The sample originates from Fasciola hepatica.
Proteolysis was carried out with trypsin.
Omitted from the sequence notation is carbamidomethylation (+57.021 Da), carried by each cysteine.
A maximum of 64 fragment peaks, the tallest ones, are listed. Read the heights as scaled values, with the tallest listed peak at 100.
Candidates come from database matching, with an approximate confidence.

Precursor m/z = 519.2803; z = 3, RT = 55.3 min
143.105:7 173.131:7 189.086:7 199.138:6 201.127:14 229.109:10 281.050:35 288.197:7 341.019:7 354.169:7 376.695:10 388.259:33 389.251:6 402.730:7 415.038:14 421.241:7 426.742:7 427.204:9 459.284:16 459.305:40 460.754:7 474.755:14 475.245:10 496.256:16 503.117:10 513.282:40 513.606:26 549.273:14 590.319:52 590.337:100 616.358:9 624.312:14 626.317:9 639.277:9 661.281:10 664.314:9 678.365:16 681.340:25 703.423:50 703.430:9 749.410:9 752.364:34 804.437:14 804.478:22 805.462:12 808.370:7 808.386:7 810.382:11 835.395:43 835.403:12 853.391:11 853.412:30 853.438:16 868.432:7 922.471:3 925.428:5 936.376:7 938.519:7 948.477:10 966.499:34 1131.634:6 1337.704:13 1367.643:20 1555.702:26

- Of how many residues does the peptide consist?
  Number of residues: 16.

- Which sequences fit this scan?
  SLSHAQGATLMAGAIK (high, 99%)

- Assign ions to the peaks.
  a2 173.131
b2 201.127
b8^2 376.695
y4 388.259
y8^2 402.730
b9^2 427.204
y5 459.284
b10-H2O^2 474.755
b10-NH3^2 475.245
b5 496.256
p-H2O^3 513.282
p-NH3^3 513.606
b11^2 549.273
y6 590.337
b6 624.312
y13-NH3^2 626.317
b7-NH3 664.314
y14^2 678.365
b7 681.340
y7 703.423
b8 752.364
y8 804.478
b9-H2O 835.403
b9 853.412
a10 938.519
b10-H2O 948.477
b10 966.499
y12 1131.634
y14-H2O 1337.704

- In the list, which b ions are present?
  b2, b5, b6, b7, b8, b9, b10 and b11.

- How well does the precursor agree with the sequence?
  Taking 519.2802 as the calculated m/z, the error equals +0.2 ppm.

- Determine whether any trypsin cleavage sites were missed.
  Missed cleavages: none.